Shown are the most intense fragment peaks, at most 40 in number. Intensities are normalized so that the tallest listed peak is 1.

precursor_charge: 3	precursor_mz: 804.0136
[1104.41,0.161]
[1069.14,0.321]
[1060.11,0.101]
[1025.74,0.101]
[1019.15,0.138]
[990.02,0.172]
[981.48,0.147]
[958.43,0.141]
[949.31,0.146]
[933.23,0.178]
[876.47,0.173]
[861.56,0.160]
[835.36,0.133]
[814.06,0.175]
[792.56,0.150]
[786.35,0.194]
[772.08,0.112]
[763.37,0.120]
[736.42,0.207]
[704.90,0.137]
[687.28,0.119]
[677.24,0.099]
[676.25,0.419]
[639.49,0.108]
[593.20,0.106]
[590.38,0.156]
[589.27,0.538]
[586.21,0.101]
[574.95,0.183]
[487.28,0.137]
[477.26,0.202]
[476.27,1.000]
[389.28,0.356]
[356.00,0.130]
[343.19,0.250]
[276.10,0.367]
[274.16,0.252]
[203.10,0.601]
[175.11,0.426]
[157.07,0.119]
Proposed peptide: SDASANLDEHTASHM(+15.99)C(+47.98)SLSLTR
Match confidence: more likely than not
Not ruled out: none in contention
Measured neutral mass: 2409.019 Da
Annotated peaks:
m/z 157.07: y1-H2O
m/z 175.11: y1
m/z 203.10: b2
m/z 274.16: b3
m/z 276.10: y2
m/z 343.19: b4-H2O
m/z 389.28: y3
m/z 476.27: y4
m/z 477.26: y4 M+1
m/z 589.27: y5
m/z 590.38: y5 M+1
m/z 676.25: y6
m/z 677.24: y6 M+1
m/z 792.56: b15++
m/z 876.47: y15++
m/z 933.23: y16++
m/z 990.02: y17++
m/z 1025.74: y18++
m/z 1069.14: y19++
m/z 1104.41: y20++

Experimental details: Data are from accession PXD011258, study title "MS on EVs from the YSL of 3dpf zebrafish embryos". Sample source (organism): Danio rerio. Conditions of this sample: material: extracellular vesicles. Proteins were digested with trypsin. The peptide ions were fragmented by HCD; the mass spectrometer was LTQ Orbitrap. Expect fragment mass errors of up to 0.5 m/z.